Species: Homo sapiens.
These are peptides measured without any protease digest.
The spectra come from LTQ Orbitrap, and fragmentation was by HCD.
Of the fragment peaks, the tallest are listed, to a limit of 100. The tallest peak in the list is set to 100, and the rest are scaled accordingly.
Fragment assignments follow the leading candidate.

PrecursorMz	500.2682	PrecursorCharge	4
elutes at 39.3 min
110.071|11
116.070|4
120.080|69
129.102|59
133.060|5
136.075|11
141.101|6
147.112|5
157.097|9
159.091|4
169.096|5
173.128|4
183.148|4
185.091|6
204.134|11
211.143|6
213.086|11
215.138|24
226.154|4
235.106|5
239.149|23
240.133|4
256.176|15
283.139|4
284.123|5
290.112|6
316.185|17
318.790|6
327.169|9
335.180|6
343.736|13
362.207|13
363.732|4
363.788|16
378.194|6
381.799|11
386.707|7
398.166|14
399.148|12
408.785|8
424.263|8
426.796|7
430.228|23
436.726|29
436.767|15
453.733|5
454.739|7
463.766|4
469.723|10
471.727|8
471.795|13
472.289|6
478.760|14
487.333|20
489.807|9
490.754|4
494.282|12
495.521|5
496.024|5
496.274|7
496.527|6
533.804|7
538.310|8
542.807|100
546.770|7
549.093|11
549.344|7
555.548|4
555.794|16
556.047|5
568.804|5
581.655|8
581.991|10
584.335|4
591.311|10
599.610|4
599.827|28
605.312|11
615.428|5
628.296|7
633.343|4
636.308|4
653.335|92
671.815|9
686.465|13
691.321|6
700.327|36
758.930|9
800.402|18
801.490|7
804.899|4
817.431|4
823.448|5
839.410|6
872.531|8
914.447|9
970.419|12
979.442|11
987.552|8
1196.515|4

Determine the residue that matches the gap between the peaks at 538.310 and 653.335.
Observed 115.025, residue mass 115.027, matched to aspartate (D).

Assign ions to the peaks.
147.112 y1 +K, 487.333 y4 +ALR, 615.428 y5 +K, 686.465 y6 +A, 343.736 y6 2+, 801.490 y7 +D, 872.531 y8 +A, 436.767 y8 2+, 987.552 y9 +D, 494.282 y9 2+, 542.807 y10 2+ +P, 362.207 y10 3+, 599.827 y11 2+ +N, 256.176 b2 +VR, 424.263 b4 +PA, 538.310 b5 +N, 653.335 b6 +D, 327.169 b6 2+, 800.402 b7 +F, 914.447 b8 +N, 129.102 y1-H2O, 533.804 y10-H2O 2+, 591.311 y11-NH3 2+, 239.149 b2-NH3, 120.080 b2-NH3 2+, 636.308 b6-NH3, 839.410 b16-H2O 2+, 141.101 internal PA-CO, 169.096 internal PA, 185.091 internal PD-CO, 213.086 internal PD, 283.139 internal PAN, 284.123 internal PDA, 398.166 internal PAND, 399.148 internal PDAD

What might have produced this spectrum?
1. VRPANDFNPDADAKALRK [99%]

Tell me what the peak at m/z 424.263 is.
m/z 424.263: b4, the first 4 residues (VRPA), charge 1+.

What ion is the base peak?
Peak m/z 542.807 -> y10 2+: the last 10 residues (PDADAKALRK), charge 2+.

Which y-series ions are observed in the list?
y1, y4, y5, y6, y7, y8, y9, y10 and y11.